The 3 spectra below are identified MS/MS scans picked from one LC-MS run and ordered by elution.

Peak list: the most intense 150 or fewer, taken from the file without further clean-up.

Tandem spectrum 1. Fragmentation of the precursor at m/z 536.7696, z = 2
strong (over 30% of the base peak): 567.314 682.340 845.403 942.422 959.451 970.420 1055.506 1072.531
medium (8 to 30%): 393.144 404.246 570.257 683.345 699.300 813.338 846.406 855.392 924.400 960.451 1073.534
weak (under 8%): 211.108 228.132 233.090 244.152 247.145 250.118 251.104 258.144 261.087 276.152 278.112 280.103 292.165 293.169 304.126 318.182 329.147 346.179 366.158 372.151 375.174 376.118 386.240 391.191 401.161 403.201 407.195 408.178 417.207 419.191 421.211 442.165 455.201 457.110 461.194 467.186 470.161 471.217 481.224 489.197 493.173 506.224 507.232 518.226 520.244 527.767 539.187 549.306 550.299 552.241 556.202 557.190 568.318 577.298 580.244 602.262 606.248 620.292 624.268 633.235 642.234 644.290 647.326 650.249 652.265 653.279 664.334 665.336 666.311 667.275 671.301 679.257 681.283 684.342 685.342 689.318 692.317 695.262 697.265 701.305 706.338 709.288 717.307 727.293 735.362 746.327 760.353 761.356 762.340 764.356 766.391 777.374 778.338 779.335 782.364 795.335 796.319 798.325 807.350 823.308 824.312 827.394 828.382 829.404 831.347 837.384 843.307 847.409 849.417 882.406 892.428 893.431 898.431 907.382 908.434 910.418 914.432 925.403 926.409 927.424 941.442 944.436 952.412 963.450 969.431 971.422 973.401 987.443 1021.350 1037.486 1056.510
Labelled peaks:
mz,ion
276.15,y(2)
404.25,y(3)
567.31,y(4)
682.34,y(5)
845.40,y(6)
959.45,y(7)
228.13,b(2)
391.19,b(3)
506.22,b(4)
926.41,b(7)
258.14,y(2)-H2O
386.24,y(3)-H2O
549.31,y(4)-H2O
664.33,y(5)-H2O
827.39,y(6)-H2O
828.38,y(6)-NH3
941.44,y(7)-H2O
942.42,y(7)-NH3
471.22,y(7)-H2O^2+
211.11,b(2)-NH3
489.20,b(4)-NH3
652.27,b(5)-NH3
455.20,b(7)-NH3^2+
898.43,a(7)
527.77,precursor-H2O^2+
1072.53,precursor
250.12,int(NY-CO)
278.11,int(NY)
292.17,int(YK)
556.20,int(NYDY)
570.26,int(YDYK)
293.17,int(YK) M+1
507.23,b(4) M+1
568.32,y(4) M+1
665.34,y(5)-H2O M+1
683.35,y(5) M+1
684.34,y(5) M+2
685.34,y(5) M+3
846.41,y(6) M+1
847.41,y(6) M+2
960.45,y(7) M+1
1073.53,precursor M+1
Top candidate: LNYDYKEK
Estimated confidence: almost certain
Share of listed intensity explained: 64%
Cleavages seen: 7 of 7
Neutral mass: 1071.525 Da
Order not fixed by the main ion series: none

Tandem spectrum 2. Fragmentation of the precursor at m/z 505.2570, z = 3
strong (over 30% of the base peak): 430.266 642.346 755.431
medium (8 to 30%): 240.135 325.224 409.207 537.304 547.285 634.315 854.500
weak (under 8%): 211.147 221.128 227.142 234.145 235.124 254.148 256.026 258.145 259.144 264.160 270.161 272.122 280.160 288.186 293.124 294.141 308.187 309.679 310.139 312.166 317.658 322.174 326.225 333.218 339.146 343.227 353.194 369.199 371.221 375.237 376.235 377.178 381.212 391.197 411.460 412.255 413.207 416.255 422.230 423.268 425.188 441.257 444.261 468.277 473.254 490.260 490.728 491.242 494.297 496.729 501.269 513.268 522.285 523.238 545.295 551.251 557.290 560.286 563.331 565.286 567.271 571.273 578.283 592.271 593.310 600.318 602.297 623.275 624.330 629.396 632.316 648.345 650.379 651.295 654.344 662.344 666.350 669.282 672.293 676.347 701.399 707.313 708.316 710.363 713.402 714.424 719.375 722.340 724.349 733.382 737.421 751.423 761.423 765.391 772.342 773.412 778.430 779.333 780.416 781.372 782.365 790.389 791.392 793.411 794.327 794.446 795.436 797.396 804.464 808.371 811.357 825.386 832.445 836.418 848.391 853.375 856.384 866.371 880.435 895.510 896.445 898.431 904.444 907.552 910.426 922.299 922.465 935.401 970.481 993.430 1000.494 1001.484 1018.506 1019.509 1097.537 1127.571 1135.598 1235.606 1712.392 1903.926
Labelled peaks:
mz,ion
375.24,y(3)
490.26,y(4)
547.29,y(5)
634.32,y(6)
317.66,y(6)^2+
733.38,y(7)
1018.51,y(10)
593.31,b(5)
724.35,b(6)
781.37,b(7)
391.20,b(7)^2+
880.44,b(8)
1000.49,y(10)-H2O
1001.48,y(10)-NH3
565.29,y(11)-NH3^2+
707.31,b(6)-NH3
708.32,b(6)-NH3 M+1
1019.51,y(10) M+1
Top candidate: GFYKPMGVSGDSLR
Estimated confidence: highly likely
Share of listed intensity explained: 13%
Cleavages seen: 8 of 13
Neutral mass: 1512.749 Da
Order not fixed by the main ion series: G1-K4, S12-R14

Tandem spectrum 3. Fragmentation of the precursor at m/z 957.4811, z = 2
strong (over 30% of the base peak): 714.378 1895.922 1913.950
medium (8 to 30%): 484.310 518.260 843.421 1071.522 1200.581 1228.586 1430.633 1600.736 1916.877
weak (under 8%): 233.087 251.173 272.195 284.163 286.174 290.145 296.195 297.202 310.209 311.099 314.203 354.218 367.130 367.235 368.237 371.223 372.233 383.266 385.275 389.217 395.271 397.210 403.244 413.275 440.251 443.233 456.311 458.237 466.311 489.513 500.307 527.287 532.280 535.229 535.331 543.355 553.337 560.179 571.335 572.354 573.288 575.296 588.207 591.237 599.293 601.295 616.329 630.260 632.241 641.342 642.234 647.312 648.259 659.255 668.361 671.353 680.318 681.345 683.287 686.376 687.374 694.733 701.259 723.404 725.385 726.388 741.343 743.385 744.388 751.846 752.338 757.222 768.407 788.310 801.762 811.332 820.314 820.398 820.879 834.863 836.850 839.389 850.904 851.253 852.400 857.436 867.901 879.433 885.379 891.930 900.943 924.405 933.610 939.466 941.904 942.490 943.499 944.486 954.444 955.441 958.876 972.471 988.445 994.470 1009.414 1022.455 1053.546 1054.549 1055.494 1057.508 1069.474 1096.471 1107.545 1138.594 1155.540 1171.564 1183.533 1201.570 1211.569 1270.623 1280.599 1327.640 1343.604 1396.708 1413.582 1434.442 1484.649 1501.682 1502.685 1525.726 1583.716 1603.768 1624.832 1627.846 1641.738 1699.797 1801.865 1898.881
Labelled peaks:
mz,ion
290.15,y(2)
389.22,y(3)
518.26,y(4)
714.38,y(6)
843.42,y(7)
942.49,y(8)
1057.51,y(9)
1171.56,y(10)
1228.59,y(11)
1343.60,y(12)
1430.63,y(13)
1501.68,y(14)
1600.74,y(15)
1699.80,y(16)
900.94,y(17)^2+
314.20,b(3)
413.28,b(4)
484.31,b(5)
571.34,b(6)
686.38,b(7)
743.39,b(8)
857.44,b(9)
972.47,b(10)
1071.52,b(11)
1200.58,b(12)
1396.71,b(14)
1525.73,b(15)
1624.83,b(16)
1211.57,y(11)-NH3
1484.65,y(14)-NH3
1583.72,y(15)-NH3
891.93,y(17)-H2O^2+
296.20,b(3)-H2O
395.27,b(4)-H2O
466.31,b(5)-H2O
553.34,b(6)-H2O
668.36,b(7)-H2O
725.39,b(8)-H2O
954.44,b(10)-H2O
1183.53,b(12)-NH3
1280.60,b(13)-NH3
1913.95,precursor
687.37,b(7) M+1
726.39,b(8)-H2O M+1
744.39,b(8) M+1
943.50,y(8) M+1
955.44,b(10)-H2O M+1
1502.69,y(14) M+1
Top candidate: ITVVASDGNDVEPVEVDR
Estimated confidence: almost certain
Share of listed intensity explained: 66%
Cleavages seen: 15 of 17
Neutral mass: 1912.948 Da
Order not fixed by the main ion series: P13-V14, D17-R18

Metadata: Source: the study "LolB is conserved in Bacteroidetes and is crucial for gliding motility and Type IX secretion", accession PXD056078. The sample derives from Flavobacterium johnsoniae. The enzyme used for digestion was trypsin. MS used: timsTOF Pro.